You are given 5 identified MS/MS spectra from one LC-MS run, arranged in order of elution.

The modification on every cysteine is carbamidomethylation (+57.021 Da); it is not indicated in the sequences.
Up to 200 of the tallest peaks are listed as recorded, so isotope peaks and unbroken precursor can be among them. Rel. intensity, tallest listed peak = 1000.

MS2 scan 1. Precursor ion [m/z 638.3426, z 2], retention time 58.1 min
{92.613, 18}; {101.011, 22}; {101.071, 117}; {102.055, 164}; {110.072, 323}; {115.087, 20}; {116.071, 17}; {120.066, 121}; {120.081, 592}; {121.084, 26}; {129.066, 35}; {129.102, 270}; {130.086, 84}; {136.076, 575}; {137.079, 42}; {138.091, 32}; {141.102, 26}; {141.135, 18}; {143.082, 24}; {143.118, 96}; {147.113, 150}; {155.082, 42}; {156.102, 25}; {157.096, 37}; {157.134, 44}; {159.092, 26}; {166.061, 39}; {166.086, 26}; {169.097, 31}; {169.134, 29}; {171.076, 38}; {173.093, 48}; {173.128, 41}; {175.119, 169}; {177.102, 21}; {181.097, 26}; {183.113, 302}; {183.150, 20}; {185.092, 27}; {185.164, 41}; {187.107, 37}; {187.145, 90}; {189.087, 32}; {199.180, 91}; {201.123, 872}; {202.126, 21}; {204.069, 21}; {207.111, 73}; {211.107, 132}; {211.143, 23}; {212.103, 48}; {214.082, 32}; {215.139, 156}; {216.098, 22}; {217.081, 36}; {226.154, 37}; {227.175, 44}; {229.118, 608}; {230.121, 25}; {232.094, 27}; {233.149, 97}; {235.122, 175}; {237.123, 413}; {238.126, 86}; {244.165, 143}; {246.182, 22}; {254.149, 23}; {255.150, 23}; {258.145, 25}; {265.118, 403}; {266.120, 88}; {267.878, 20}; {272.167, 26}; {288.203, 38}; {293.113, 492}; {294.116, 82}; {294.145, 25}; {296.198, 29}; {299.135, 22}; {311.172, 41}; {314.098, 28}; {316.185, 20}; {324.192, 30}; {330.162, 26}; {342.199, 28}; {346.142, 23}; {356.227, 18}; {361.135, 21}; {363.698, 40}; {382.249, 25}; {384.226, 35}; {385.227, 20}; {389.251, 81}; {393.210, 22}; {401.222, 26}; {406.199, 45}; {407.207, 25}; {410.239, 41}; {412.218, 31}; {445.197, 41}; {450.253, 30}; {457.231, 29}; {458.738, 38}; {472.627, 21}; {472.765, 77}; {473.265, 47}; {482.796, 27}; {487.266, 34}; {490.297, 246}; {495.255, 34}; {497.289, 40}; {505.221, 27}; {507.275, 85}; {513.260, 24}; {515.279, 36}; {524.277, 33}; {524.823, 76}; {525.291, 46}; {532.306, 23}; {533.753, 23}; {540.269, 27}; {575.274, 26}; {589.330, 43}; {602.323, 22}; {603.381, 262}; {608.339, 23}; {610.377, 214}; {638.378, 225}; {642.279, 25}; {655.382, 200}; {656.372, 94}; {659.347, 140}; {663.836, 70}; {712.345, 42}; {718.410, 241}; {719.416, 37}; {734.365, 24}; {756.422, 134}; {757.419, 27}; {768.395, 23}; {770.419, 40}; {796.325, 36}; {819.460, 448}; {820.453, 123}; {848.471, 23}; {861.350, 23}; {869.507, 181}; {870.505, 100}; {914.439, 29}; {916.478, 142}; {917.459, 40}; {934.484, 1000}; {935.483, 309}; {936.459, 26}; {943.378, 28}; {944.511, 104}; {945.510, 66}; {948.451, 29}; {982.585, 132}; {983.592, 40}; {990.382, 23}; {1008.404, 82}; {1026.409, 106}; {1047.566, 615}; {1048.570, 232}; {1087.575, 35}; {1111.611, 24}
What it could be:
1) EVIDTN(deam)LTTLR (secure, 99%)
Bond coverage: 9 of 10; Observed mass: 1274.671 Da
Fragment matches:
  102.055 a1
  175.119 y1
  201.123 a2
  202.126 a2 isotope
  211.107 b2-H2O
  229.118 b2
  230.121 b2 isotope
  288.203 y2
  316.185 int. LTT
  324.192 b3-H2O
  342.199 b3
  389.251 y3
  401.222 y7-H2O++
  410.239 y7++
  445.197 int. IDTN(deam)
  457.231 b4
  458.738 y8-H2O++
  490.297 y4
  515.279 y9-H2O++
  540.269 b5-H2O
  603.381 y5
  718.410 y6
  719.416 y6 isotope
  819.460 y7
  916.478 y8-H2O
  917.459 y8-NH3
  934.484 y8
  935.483 y8 isotope
  1047.566 y9
  1048.570 y9 isotope

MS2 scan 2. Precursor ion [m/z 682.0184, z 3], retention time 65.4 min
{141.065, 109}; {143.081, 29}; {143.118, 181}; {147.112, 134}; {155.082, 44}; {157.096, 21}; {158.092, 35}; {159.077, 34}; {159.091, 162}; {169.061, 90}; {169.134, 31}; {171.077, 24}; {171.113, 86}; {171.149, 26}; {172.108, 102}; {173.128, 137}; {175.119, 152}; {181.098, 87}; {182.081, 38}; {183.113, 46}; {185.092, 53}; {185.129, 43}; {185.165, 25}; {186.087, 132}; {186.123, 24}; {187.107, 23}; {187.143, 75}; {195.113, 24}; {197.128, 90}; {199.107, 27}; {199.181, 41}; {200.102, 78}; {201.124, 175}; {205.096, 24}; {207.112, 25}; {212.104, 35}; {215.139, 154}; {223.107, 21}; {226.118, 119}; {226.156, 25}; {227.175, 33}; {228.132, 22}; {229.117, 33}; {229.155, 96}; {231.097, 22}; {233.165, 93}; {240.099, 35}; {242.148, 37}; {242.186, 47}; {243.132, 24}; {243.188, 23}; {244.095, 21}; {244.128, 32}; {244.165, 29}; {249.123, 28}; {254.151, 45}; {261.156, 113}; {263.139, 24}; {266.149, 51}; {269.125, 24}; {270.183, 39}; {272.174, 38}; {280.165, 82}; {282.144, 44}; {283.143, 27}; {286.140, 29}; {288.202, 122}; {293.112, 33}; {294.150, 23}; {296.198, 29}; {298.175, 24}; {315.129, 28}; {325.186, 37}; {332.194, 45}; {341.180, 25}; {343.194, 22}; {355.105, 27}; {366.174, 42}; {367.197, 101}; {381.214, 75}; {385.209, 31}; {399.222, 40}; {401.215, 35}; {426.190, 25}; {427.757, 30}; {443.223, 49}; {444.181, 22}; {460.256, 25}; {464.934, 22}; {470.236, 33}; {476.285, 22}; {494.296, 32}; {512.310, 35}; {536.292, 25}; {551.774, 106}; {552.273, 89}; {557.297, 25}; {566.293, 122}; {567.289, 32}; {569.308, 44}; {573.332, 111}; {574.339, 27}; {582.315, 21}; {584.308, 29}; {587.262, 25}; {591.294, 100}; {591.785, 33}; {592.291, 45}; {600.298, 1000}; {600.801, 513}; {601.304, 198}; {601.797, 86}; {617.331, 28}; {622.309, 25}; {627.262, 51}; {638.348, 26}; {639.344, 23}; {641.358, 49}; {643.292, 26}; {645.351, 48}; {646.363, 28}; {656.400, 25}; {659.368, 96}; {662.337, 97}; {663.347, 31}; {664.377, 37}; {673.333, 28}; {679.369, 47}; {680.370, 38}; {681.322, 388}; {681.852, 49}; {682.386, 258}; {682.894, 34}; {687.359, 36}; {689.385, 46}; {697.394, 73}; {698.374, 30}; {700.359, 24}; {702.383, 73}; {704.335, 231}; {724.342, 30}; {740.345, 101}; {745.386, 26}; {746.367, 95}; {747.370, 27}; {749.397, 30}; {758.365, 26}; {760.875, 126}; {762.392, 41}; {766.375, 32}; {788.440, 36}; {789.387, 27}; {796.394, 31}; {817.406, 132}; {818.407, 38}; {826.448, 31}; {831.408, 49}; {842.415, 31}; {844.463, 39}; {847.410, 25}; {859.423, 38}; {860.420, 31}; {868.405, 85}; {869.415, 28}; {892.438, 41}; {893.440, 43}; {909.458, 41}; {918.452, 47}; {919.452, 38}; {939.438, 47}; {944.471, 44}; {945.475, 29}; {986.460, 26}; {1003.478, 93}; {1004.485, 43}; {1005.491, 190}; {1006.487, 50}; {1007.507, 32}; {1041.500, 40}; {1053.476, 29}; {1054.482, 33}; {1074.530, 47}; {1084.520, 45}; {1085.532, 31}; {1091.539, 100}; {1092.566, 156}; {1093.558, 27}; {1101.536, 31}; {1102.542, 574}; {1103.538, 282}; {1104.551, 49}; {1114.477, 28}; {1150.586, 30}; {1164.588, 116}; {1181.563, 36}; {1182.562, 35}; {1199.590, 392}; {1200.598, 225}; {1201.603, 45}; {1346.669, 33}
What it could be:
1) ANPTVTLFPPSSEELQANK selected as M+1 (probable, 90%)
Bond coverage: 15 of 18; Observed mass: 2043.033 Da (M+1 peak)
Fragment matches:
  147.112 y1
  157.096 int. PS-CO
  158.092 a2
  169.061 b2-NH3
  171.113 int. PT-CO
  172.108 int. QA-CO
  173.128 int. TV-CO
  181.098 int. PT-H2O
  183.113 int. TV-H2O
  185.092 int. PS
  186.087 b2
  187.143 int. TL-CO
  195.113 int. PP
  197.128 int. TL-H2O
  199.107 int. PT
  200.102 int. QA
  201.124 int. TV
  212.104 int. NP
  215.139 int. TL
  244.128 y2-NH3
  261.156 y2
  280.165 int. PTV-H2O
  282.144 int. PPS
  283.143 b3
  298.175 int. PTV
  332.194 y3
  366.174 b4-H2O
  399.222 int. PTVT
  443.223 y4-NH3
  460.256 y4
  512.310 int. PTVTL
  551.774 y10++
  552.273 y10++ isotope
  566.293 b6-H2O
  573.332 y5
  574.339 y5 isotope
  584.308 b6
  591.294 y11-H2O++
  591.785 y11-NH3++
  592.291 y11-NH3++ isotope
  600.298 y11++
  600.801 y11++ isotope
  601.304 y11++ 2nd isotope
  627.262 int. PPSSEE
  643.292 int. PSSEEL
  679.369 b7-H2O
  680.370 b7-H2O isotope
  697.394 b7
  702.383 y6
  826.448 b8-H2O
  831.408 y7
  844.463 b8
  918.452 y8
  919.452 y8 isotope
  1005.491 y9
  1006.487 y9 isotope
  1084.520 y10-H2O
  1085.532 y10-H2O isotope
  1102.542 y10
  1103.538 y10 isotope
  1104.551 y10 2nd isotope
  1181.563 y11-H2O
  1182.562 y11-H2O isotope
  1199.590 y11
  1200.598 y11 isotope
  1201.603 y11 2nd isotope
  1346.669 y12

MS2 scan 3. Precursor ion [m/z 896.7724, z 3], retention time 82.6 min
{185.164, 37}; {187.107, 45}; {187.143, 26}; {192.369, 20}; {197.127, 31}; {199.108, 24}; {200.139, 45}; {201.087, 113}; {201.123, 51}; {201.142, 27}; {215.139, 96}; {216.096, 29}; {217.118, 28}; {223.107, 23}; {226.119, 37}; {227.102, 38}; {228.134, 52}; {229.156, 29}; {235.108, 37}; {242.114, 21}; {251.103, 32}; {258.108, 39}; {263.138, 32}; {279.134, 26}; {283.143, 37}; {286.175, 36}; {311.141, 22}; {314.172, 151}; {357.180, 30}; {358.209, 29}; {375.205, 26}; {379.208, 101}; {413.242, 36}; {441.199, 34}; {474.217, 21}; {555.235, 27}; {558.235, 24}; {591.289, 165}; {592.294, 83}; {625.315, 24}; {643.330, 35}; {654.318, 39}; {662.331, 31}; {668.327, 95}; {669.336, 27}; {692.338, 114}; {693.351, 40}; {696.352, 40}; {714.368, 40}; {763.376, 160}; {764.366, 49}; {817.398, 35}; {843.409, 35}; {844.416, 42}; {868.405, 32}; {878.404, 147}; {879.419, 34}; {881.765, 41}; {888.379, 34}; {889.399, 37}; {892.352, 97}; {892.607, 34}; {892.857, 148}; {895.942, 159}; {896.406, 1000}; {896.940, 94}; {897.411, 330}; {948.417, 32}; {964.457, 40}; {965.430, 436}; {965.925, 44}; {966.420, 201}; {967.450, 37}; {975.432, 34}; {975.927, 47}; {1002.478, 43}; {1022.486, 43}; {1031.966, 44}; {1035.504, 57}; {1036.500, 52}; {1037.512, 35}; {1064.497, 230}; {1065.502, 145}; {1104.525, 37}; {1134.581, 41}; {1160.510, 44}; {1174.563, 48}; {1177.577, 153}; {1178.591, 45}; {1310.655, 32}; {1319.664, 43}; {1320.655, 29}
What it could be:
1) AEIVTEAEPEVDNLLVSDATPDGFR selected as M+1 (probable, 90%)
Bond coverage: 14 of 24; Observed mass: 2687.295 Da (M+1 peak)
Fragment matches:
  187.107 int. VS
  199.108 int. TP
  200.139 int. NL-CO
  201.087 b2
  201.123 int. VT
  227.102 int. EP
  228.134 int. NL
  286.175 a3
  314.172 b3
  379.208 y3
  413.242 b4
  441.199 int. PEVD
  474.217 y9-H2O++
  591.289 y5
  592.294 y5 isotope
  625.315 b6-H2O
  643.330 b6
  668.327 int. PEVDNL
  669.336 int. PEVDNL isotope
  692.338 y6
  696.352 b7-H2O
  714.368 b7
  763.376 y7
  843.409 b8
  844.416 b8 isotope
  878.404 y8
  948.417 y9-NH3
  965.430 y9
  1064.497 y10
  1065.502 y10 isotope
  1177.577 y11
  1178.591 y11 isotope

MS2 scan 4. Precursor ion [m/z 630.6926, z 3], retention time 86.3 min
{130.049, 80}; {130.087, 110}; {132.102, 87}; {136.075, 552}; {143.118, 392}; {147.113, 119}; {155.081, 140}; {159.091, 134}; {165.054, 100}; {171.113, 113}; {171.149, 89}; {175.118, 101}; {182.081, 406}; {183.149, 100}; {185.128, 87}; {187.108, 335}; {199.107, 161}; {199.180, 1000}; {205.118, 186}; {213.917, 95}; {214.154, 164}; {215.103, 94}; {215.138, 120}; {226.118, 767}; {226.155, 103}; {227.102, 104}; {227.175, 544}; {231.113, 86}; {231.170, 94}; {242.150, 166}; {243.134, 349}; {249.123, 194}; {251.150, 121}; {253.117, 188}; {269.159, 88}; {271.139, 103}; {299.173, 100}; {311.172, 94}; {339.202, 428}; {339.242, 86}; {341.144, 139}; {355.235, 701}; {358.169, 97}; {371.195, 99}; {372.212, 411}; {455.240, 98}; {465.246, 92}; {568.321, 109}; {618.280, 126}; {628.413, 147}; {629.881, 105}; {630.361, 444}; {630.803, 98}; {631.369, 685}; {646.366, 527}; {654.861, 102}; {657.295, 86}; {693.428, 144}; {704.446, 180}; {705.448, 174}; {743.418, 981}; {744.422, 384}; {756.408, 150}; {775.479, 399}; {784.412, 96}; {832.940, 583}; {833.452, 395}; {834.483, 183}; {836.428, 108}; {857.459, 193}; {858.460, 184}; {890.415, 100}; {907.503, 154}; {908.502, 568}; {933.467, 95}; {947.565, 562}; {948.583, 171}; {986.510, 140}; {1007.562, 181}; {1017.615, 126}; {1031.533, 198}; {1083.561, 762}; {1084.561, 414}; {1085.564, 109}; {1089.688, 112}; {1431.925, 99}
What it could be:
1) LIQIPQLPENPPNFLR selected as M+1 (probable, 90%)
Bond coverage: 9 of 15; Observed mass: 1889.056 Da (M+1 peak)
Fragment matches:
  175.118 y1
  199.180 a2
  227.175 b2
  339.202 int. QIP
  341.144 int. PEN
  355.235 b3
  372.212 y6++
  630.361 parent+++
  646.366 y5
  693.428 b6
  743.418 y6
  744.422 y6 isotope
  857.459 y7
  858.460 y7 isotope
  986.510 y8
  1083.561 y9
  1084.561 y9 isotope
  1085.564 y9 2nd isotope

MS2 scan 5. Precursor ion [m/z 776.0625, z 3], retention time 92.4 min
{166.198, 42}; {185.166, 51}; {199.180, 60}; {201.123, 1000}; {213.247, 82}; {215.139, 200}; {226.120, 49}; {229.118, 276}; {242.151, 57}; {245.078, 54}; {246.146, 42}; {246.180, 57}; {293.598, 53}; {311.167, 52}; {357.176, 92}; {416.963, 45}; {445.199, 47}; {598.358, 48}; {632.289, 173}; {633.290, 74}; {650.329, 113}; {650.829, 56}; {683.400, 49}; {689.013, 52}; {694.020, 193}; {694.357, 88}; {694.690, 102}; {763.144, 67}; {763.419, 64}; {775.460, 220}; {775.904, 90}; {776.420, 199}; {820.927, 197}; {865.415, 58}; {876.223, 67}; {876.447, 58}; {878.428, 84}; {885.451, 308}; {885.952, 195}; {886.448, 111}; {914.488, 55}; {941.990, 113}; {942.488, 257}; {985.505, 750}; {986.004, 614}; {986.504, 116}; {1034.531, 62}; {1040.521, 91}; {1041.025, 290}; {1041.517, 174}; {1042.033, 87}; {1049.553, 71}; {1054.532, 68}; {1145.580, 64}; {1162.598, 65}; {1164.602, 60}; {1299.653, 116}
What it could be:
1) DLQSLEDILHQVEN(deam)KTSEVK (probable, 95%)
Bond coverage: 10 of 19; Observed mass: 2325.166 Da
Fragment matches:
  201.123 a2
  229.118 b2
  242.151 int. LQ
  245.078 int. ED
  246.180 y2
  357.176 b3
  650.329 y11++
  650.829 y11++ isotope
  763.419 y13++
  820.927 y14++
  876.447 y15-H2O++
  885.451 y15++
  885.952 y15++ isotope
  886.448 y15++ 2nd isotope
  941.990 y16++
  985.505 y17++
  986.004 y17++ isotope
  986.504 y17++ 2nd isotope
  1034.531 y9
  1040.521 y18-H2O++
  1049.553 y18++
  1145.580 y10-NH3
  1162.598 y10
  1164.602 b10
  1299.653 y11

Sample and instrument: Organism(s): Homo sapiens. Proteomic comparison of early stage (IA/IB) lung adenocarcinoma tumor tissue with matched adjacent non-malignant lung tissue from current or former smokers, 38 paired samples. Each sample was analysed in triplicate LC-MS/MS runs in randomized blocks; proteins were related to clinicopathological variables and survival. Enzyme: trypsin. These are HCD spectra.